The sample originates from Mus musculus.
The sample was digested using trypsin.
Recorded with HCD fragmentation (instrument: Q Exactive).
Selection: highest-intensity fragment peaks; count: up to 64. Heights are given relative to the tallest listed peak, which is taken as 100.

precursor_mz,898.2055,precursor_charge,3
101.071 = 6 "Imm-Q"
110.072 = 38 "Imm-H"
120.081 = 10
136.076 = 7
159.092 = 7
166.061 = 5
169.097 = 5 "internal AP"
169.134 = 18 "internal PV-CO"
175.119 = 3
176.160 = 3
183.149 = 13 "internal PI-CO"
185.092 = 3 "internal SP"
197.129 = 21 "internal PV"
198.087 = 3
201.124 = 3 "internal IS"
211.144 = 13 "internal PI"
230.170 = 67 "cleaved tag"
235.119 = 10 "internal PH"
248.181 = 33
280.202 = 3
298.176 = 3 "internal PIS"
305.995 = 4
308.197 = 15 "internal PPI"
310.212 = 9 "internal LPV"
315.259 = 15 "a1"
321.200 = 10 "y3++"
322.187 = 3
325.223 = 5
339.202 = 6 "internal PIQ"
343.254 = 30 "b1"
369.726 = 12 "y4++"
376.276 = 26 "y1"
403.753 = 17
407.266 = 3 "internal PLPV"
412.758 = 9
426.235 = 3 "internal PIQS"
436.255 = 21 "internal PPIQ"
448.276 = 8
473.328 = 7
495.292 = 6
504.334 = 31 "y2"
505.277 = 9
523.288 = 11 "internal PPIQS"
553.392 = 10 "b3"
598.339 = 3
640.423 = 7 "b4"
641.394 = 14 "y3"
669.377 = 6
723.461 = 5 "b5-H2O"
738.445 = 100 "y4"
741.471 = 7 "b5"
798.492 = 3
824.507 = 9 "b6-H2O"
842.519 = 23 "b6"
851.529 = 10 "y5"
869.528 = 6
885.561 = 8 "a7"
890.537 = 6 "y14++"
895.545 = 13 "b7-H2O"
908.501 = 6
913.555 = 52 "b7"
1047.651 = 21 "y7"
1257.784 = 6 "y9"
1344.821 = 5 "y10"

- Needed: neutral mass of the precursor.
  That works out to 2691.595 Da: (m/z − 1.00728) × 3.

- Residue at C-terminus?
  Lysine, written K.

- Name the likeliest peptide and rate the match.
  [+229.1629]-IPISTTAPPIQSPLPVIPHQK[+229.1629] (prob. 0.99)

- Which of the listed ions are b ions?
  b1, b3, b4, b5, b6 and b7.

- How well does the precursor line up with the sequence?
  Since the calculated m/z is 898.2104, the error works out to -5.4 ppm.